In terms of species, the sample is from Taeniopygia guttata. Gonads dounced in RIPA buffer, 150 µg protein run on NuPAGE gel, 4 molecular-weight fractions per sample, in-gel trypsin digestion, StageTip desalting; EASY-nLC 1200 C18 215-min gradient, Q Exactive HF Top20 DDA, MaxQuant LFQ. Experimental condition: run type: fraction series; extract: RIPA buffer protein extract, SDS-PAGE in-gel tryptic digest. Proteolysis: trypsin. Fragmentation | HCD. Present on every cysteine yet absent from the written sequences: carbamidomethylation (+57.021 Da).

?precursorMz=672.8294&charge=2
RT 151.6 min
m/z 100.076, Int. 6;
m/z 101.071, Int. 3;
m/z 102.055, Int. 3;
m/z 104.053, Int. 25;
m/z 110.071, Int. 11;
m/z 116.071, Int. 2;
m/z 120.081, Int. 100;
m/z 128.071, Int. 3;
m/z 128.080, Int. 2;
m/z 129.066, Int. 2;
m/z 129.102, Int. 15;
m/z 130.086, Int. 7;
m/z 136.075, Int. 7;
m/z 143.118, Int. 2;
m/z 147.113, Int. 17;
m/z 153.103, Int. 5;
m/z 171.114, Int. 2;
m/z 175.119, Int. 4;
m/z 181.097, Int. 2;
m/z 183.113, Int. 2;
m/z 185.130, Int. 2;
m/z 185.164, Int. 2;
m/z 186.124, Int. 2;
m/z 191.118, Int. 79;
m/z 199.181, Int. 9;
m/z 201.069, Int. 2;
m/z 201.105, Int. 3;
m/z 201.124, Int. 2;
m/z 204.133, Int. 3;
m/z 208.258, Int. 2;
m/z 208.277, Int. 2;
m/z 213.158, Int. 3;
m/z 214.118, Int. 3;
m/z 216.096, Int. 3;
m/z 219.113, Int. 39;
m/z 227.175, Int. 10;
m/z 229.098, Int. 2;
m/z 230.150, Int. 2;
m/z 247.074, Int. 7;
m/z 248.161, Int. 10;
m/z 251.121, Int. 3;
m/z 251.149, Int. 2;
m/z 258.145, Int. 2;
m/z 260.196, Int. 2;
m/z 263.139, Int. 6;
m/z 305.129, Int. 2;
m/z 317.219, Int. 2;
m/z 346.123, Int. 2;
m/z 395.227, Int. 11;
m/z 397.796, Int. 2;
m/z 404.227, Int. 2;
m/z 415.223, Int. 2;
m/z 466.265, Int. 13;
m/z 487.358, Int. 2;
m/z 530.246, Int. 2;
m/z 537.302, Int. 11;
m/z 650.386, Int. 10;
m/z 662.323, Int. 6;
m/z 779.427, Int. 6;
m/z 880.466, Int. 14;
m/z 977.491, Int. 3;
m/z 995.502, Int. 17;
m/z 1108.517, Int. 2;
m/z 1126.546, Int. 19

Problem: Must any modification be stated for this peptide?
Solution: The answer is no.

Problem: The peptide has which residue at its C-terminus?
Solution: It is lysine (K).

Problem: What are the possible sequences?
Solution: AFMDTELAAFTK [99%]

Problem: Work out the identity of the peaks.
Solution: imm(E) = 102.055 | imm(M) = 104.053 | imm(F) = 120.081 | y1-H2O = 129.102 | y1-NH3 = 130.086 | y1 = 147.113 | LA internal = 185.130 | a2 = 191.118 | b2-H2O = 201.105 | b2 = 219.113 | y2-H2O = 230.150 | MD internal = 247.074 | y2 = 248.161 | DTE internal = 346.123 | y3 = 395.227 | y4 = 466.265 | y5 = 537.302 | y6 = 650.386 | y7 = 779.427 | y8 = 880.466 | y9-H2O = 977.491 | y9 = 995.502 | y10 = 1126.546

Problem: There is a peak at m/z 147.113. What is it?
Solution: For m/z 147.113, the assignment is y1: the last residue (K), charge 1+.

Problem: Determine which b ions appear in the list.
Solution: b2.